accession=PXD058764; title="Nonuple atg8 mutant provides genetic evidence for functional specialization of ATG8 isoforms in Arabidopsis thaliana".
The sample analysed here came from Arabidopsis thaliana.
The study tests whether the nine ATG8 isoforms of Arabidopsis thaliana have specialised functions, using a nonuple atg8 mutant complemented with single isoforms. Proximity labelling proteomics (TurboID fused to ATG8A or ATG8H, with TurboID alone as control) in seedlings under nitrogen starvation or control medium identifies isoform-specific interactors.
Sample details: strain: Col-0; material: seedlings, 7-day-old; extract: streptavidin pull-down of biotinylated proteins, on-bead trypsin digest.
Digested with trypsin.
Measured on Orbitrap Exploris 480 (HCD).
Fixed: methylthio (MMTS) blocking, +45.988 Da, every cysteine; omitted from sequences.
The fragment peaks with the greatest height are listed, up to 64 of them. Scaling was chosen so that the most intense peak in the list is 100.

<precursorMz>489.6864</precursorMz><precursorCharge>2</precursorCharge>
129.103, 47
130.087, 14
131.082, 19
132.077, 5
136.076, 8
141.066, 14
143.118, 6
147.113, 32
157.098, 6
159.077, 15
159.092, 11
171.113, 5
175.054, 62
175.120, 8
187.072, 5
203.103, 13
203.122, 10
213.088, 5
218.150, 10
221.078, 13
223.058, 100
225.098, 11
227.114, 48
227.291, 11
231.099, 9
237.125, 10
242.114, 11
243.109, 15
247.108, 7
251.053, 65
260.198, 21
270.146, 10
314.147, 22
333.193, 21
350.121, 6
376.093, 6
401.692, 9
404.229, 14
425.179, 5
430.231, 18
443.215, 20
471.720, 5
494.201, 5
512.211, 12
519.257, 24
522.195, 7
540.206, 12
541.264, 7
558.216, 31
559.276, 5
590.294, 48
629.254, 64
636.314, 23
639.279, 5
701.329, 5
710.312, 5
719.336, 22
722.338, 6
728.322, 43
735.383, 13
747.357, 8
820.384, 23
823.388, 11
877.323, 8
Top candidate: TCVADESHA
Confidence in the match: very high
Mods: only the fixed ones
Elemental formula: C37H59N11O16S2
Calculated monoisotopic mass: 977.3583 Da
Mass error: -0.0 ppm
Backbone bonds with an ion: 6 of 8
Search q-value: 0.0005
Protein: Albumin (ALB, P02769)
Organism: Bos taurus
Cleavage: one end was not made by the enzyme
Explained peaks:
- a2, 223.058
- b2, 251.053
- y6, 629.254
- y2, 227.114
- y7, 728.322
- y5, 558.216
- y3, 314.147
- y5-H2O, 540.206
- y8, 877.323
- b3, 350.121
- y4-H2O, 425.179
- y7-H2O, 710.312